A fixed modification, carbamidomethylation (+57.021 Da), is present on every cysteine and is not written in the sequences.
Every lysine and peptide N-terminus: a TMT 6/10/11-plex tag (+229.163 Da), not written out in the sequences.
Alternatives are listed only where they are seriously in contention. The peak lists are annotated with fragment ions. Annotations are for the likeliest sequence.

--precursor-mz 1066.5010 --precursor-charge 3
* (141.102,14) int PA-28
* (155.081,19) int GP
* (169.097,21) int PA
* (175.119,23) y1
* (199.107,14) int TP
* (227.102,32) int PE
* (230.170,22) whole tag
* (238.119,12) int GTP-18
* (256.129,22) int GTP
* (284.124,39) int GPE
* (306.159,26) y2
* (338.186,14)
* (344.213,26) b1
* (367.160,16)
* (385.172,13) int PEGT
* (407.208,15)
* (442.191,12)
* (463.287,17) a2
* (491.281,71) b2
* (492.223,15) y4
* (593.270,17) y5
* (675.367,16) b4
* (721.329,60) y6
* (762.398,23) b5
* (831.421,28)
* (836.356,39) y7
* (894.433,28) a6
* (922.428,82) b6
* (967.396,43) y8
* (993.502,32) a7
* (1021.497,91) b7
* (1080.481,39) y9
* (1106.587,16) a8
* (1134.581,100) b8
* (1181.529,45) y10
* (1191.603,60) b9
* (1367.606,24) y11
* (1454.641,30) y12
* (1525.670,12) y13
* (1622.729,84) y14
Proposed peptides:
1) NFPSSCVLGPEGTPASWTLMDQTGEMR (confidence 99%)
Mods: only the fixed ones | Formula: C134[13C]4H214N35[15N]O45S3 | Calculated mass: 3196.4830 Da | Backbone bonds with an ion: 21 of 26 | Protein's organism: Mus musculus | Precursor neutral mass: 3196.481 Da | Stretches of unproven order: P3-S4, P10-T13, G24-E25

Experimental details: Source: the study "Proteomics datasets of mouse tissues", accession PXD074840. Derived from Mus musculus. Experimental condition: strain: C57BL/6N; sex: male and female mixed in TMT set. Protein digestion was performed with trypsin. The peptide ions were fragmented by HCD; the mass spectrometer was Orbitrap Exploris 240.